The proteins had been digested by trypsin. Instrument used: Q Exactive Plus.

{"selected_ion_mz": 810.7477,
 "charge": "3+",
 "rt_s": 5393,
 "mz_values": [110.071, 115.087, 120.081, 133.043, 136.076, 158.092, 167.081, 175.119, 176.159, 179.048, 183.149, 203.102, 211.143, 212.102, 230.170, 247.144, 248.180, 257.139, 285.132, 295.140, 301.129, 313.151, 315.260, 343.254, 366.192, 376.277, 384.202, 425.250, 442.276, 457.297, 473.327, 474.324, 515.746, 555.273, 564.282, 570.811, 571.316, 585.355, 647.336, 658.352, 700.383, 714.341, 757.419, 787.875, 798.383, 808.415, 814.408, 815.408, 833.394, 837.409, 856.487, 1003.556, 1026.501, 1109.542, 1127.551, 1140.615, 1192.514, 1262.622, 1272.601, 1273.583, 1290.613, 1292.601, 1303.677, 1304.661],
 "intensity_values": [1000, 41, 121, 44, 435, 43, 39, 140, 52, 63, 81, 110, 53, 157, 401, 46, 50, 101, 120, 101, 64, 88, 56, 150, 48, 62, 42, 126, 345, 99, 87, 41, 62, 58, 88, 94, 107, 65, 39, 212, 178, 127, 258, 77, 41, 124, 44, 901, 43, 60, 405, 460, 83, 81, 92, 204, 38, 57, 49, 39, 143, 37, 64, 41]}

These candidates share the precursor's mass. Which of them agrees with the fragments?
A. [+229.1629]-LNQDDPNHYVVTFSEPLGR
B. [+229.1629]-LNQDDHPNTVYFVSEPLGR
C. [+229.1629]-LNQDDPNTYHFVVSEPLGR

Answer: C

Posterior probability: 99%
Marked peaks: 110.071: imm(H), 815.408: b5, 1003.556: y9, 136.076: imm(Y), 856.487: y8, 230.170: cleaved tag, 442.276: y4, 757.419: y7, 658.352: y6, 1140.615: y10, 700.383: b4, 212.102: int. PN, 343.254: b1, 1290.613: b9, 175.119: y1, 714.341: b10++, 425.250: y4-NH3, 808.415: y14++, 120.081: imm(F), 285.132: int. HF, 571.316: y5, 257.139: int. HF-CO, 295.140: int. PNT-H2O, 457.297: b2, 570.811: y10++, 1127.551: b8, 313.151: int. PNT, 1026.501: b7, 183.149: int. PL-CO, 1109.542: b8-H2O, 787.875: b11++, 585.355: b3, 301.129: int. YH, 1303.677: y11, 837.409: b12++, 1262.622: a9, 315.260: a1, 211.143: int. PL, 1272.601: b9-H2O, 247.144: int. FV, 158.092: y1-NH3, 384.202: int. HFV, 798.383: b5-NH3, 1273.583: b9-NH3